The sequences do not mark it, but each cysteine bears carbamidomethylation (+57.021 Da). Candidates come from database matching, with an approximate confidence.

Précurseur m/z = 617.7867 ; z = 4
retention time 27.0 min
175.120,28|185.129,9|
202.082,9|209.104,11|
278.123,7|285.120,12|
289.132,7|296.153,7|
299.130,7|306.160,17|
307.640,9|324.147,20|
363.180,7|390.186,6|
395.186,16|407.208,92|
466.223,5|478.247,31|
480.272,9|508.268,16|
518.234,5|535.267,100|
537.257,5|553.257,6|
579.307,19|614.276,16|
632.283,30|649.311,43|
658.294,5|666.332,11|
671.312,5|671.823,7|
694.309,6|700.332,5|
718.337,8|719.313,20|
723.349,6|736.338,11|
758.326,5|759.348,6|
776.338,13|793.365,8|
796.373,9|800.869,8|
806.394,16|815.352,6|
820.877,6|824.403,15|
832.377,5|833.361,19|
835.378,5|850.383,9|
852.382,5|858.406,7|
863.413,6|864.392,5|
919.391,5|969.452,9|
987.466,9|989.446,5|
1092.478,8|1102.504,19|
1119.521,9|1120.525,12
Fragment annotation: 175.120: y(1); 306.160: y(2); 407.208: y(3); 478.247: y(4); 535.267: y(5); 649.311: y(6); 736.338: y(7); 793.365: y(8); 850.383: y(9); 185.129: b(2); 508.268: b(4); 579.307: b(5); 666.332: b(6); 723.349: b(7); 824.403: b(8); 987.466: b(9); 1102.504: b(10); 759.348: b(14)++; 289.132: y(2)-NH3; 390.186: y(3)-NH3; 518.234: y(5)-NH3; 632.283: y(6)-NH3; 718.337: y(7)-H2O; 719.313: y(7)-NH3; 776.338: y(8)-NH3; 832.377: y(9)-H2O; 833.361: y(9)-NH3; 1092.478: y(12)-NH3; 864.392: y(17)-H2O++; 806.394: b(8)-H2O; 969.452: b(9)-H2O; 671.312: b(12)-H2O++; 800.869: b(15)-H2O++; 480.272: a(4); 202.082: int SN; 209.104: int HA; 296.153: int WH-CO; 324.147: int WH; 395.186: int AWH; 466.223: int AWHA
Rank 1: LAWHASGTYDKETGTGGSNGATMR - 99%
Elemental formula: C103H158N32O37S
Theoretical neutral mass: 2467.1186 Da
Share of listed intensity explained: 80%
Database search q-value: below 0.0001
Protein: Cytochrome c peroxidase, mitochondrial (CCP1, Q4ING3)
Protein's organism: Gibberella zeae
Neutral mass: 2467.118 Da

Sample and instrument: Taxonomy: Fusarium graminearum. The study characterises heat shock-induced stress granule-like structures in the wheat pathogen Fusarium graminearum, using purification followed by RNA-seq and proteomics. Proteins in the stress granule-enriched fraction were compared with whole-cell lysate under heat shock to find putative stress granule components, such as the mRNA export factor FgYra1. Sample conditions: extract: stress granule-enriched fraction. Peptides were generated by digestion with trypsin. Source instrument: Q Exactive.